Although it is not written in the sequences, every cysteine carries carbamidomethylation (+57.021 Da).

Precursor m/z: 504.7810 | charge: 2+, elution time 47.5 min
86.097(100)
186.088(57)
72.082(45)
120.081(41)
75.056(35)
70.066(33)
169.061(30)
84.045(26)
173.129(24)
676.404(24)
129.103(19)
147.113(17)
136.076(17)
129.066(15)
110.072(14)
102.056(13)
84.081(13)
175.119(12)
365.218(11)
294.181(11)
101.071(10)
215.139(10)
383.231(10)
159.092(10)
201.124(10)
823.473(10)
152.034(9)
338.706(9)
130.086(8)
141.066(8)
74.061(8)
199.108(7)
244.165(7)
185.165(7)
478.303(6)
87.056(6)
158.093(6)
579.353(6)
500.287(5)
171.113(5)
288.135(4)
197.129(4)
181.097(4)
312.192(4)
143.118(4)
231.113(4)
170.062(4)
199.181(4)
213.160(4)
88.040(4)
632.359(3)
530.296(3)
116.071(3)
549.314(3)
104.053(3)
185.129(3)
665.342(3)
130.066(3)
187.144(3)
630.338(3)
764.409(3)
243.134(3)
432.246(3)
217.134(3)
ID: GQFPTIAFK
Confidence: high
Theoretical neutral mass: 1007.5440 Da
Matched intensity: 63%
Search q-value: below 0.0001
Precursor neutral mass: 1007.547 Da
Residues whose order the peaks leave open: G1-Q2
Peak labels:
ion	m/z
imm. P	70.066
imm. T	74.061
imm. Q-17	84.045
imm. K-17	84.081
imm. L/I	86.097
imm. Q	101.071
imm. F	120.081
y1-18	129.103
y1-17	130.086
y1	147.113
a2	158.093
b2-17	169.061
internal-PT-28	171.113
internal-PT-18	181.097
internal-IA	185.129
b2	186.088
internal-TI-28	187.144
internal-TI-18	197.129
internal-PT	199.108
internal-TI	215.139
y2	294.181
internal-PTI	312.192
y6(2+)	338.706
y3	365.218
internal-PTIA	383.231
y4	478.303
internal-PTIAF	530.296
y5	579.353
y6	676.404
y7	823.473

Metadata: Digestion protease: trypsin. The technique used to fragment the peptides was HCD.